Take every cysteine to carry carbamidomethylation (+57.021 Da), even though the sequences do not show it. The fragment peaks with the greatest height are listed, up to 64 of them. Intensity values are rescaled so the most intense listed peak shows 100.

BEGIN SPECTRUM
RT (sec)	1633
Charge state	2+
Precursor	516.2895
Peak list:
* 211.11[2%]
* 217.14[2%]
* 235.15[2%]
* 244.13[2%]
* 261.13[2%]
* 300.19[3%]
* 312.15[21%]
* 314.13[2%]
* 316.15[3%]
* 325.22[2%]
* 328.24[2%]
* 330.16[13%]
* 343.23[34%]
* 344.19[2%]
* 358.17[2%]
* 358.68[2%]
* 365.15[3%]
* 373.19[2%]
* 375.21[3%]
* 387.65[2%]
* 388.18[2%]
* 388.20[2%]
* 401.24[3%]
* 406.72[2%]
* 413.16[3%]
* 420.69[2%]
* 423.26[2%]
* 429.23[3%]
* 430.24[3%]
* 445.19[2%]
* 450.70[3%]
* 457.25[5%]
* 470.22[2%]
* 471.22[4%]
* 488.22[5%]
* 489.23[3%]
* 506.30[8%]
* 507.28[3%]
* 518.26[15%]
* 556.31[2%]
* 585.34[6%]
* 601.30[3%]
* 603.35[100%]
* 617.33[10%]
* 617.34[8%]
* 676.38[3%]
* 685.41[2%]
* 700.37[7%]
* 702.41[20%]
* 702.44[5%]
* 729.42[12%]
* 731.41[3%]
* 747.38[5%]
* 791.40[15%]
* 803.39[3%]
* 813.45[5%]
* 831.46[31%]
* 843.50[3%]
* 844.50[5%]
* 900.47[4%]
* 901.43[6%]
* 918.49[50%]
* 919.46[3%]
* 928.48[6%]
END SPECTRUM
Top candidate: LSEVPYPVK [almost certain, 99%]
PTMs: none | Calculated monoisotopic mass: 1030.5699 Da | Precursor mass error: -5.3 ppm | Bonds covered: 6 of 8 | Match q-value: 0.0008
Labelled peaks: 603.35 = y5 | 918.49 = y8 | 343.23 = y3 | 831.46 = y7 | 312.15 = b3-H2O | 702.41 = y6 | 330.16 = b3 | 506.30 = y4 | 813.45 = y7-H2O | 900.47 = y8-H2O | 429.23 = b4 | 507.28 = parent-H2O 2+ | 316.15 = int(SEV) | 489.23 = int(EVPY) | 358.17 = int(PYP)

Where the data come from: Sample organism: Caulobacter vibrioides NA1000. Sample details: strain: NA1000; medium: PYE. Protein cleavage by trypsin. Acquisition was done on timsTOF Pro.